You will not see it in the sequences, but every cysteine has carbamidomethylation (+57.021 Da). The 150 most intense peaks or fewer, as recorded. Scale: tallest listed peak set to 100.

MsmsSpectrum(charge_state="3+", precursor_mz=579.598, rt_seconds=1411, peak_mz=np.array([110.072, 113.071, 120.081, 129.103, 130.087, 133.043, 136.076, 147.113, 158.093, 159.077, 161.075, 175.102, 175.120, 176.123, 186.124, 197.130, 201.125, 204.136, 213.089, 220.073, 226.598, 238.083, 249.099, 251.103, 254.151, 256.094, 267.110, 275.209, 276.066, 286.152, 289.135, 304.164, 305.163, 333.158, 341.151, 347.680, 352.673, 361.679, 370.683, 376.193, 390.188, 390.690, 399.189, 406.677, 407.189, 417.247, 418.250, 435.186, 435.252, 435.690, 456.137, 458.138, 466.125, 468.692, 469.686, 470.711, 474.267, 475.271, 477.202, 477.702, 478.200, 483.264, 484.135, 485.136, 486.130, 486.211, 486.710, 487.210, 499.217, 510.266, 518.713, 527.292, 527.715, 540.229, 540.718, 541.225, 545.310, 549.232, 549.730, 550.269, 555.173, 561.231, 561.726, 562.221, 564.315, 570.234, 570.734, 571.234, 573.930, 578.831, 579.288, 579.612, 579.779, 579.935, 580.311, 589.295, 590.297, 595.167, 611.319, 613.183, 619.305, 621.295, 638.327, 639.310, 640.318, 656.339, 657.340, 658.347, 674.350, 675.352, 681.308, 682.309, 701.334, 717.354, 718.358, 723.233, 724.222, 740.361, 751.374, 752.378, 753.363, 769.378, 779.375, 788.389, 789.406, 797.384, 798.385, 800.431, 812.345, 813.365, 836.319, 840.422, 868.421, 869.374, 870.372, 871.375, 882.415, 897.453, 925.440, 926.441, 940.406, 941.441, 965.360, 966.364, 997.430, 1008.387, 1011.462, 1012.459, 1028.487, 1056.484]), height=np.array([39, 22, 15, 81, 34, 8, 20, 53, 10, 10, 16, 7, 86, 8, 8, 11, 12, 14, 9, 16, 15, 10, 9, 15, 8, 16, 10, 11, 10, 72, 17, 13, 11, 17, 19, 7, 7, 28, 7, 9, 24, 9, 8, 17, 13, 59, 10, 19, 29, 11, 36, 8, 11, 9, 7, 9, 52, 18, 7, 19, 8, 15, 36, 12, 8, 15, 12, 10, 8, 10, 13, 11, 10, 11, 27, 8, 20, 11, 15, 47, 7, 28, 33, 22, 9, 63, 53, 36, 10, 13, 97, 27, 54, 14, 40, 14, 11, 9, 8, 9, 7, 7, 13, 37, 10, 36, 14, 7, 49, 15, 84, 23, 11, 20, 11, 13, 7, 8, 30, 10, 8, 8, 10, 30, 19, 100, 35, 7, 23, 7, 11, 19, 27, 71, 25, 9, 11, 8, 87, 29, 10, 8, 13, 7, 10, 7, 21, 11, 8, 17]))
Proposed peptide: (-17.03)-QLREETGAGMMDCKK [0.99]
Modifications: cyclisation to pyroglutamate on the N-terminus; Chemical formula: C69H117N21O25S3; Intensity explained: 35%; Precursor neutral mass: 1735.772 Da
Annotated peaks:
* 129.103 = y1-H2O
* 130.087 = y1-NH3
* 133.043 = imm. C(cam)
* 147.113 = y1
* 197.130 = a2
* 275.209 = y2
* 341.151 = y5(2+)
* 361.679 = b6-H2O(2+)
* 370.683 = b6(2+)
* 390.188 = b7-H2O(2+)
* 390.690 = b7-H2O(2+) isotope
* 399.189 = b7(2+)
* 406.677 = y6(2+)
* 435.186 = y7(2+)
* 435.690 = y7(2+) isotope
* 470.711 = y8(2+)
* 499.217 = y9(2+)
* 510.266 = b4
* 550.269 = y4
* 573.930 = prec-NH3(3+)
* 611.319 = a5
* 621.295 = b5-H2O
* 639.310 = b5
* 640.318 = b5 isotope
* 681.308 = y5
* 682.309 = y5 isotope
* 740.361 = b6
* 779.375 = b7-H2O
* 797.384 = b7
* 798.385 = b7 isotope
* 812.345 = y6
* 813.365 = y14(2+)
* 840.422 = a8
* 868.421 = b8
* 869.374 = y7
* 870.372 = y7 isotope
* 871.375 = y7 2nd isotope
* 925.440 = b9
* 926.441 = b9 isotope
* 940.406 = y8
* 997.430 = y9
* 1028.487 = a10
* 1056.484 = b10

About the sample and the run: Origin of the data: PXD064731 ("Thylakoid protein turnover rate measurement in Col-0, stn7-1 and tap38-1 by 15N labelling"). The sample was taken from Arabidopsis thaliana. Experimental condition: strain: Col-0; genotype: wild type; treatment: 15N metabolic labelling. Digestion enzyme: trypsin. Instrument: Orbitrap Exploris 240 (fragmentation by HCD).